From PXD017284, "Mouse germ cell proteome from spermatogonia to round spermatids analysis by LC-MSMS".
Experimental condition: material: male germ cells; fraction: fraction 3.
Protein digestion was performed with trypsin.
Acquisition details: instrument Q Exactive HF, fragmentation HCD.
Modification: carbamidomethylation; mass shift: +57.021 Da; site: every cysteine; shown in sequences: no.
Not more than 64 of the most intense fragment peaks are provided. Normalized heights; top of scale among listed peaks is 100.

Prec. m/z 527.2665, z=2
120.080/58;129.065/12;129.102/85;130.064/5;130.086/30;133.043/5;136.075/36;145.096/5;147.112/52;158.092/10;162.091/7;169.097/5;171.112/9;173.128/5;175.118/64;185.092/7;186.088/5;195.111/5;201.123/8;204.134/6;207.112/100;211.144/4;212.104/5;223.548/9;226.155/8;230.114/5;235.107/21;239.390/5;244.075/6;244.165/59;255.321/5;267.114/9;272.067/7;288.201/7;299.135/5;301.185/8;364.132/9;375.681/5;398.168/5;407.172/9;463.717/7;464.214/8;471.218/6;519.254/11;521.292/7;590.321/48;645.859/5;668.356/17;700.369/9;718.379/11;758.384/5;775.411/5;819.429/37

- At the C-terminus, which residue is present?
  Arginine, written R.

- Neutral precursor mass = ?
  Computed: 1052.518 Da. Method: (m/z − 1.00728) × 2.

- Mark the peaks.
  120.080: imm. F, 158.092: y1-NH3, 175.118: y1, 207.112: a2, 212.104: TQ-H2O internal, 230.114: TQ internal, 235.107: b2, 288.201: y2, 464.214: b4, 590.321: y5, 700.369: y6-H2O, 718.379: y6, 819.429: y7

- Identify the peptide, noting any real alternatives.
    SFTQSTNLR (prob. 99%)